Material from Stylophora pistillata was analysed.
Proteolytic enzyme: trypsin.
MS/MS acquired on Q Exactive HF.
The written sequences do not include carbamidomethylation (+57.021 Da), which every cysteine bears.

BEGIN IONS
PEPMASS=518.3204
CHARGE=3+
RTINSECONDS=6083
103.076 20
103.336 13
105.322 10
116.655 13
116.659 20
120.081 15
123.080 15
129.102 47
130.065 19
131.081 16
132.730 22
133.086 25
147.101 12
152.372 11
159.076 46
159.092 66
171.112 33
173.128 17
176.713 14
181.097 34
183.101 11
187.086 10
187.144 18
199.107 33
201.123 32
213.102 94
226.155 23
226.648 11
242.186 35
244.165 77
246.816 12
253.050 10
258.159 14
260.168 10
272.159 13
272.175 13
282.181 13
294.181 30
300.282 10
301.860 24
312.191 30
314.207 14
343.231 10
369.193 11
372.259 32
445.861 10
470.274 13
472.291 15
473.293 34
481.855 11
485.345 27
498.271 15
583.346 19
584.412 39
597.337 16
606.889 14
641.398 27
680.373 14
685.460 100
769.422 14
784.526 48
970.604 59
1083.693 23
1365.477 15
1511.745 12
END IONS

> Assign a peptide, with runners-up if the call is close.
{"TGLPTIWVTVLKPK": 0.99}

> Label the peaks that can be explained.
129.102 -> y1-H2O, 131.081 -> a2, 159.076 -> b2, 159.092 -> Imm-W, 226.155 -> y2-H2O, 244.165 -> y2, 272.159 -> b3, 294.181 -> internal LPT-H2O, 312.191 -> internal LPT, 314.207 -> internal TVL, 343.231 -> y6(2+), 372.259 -> y3, 485.345 -> y4, 498.271 -> internal PTIW, 583.346 -> b6, 584.412 -> y5, 597.337 -> internal PTIWV, 641.398 -> y11(2+), 685.460 -> y6, 769.422 -> b7, 784.526 -> y7, 970.604 -> y8, 1083.693 -> y9

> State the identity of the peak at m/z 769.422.
m/z 769.422: b7, the first 7 residues (TGLPTIW), charge 1+.

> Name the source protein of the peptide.
Neurogenic locus notch-like protein 2 (Notch2, A0A2B4RJK3), residues 993 to 1006.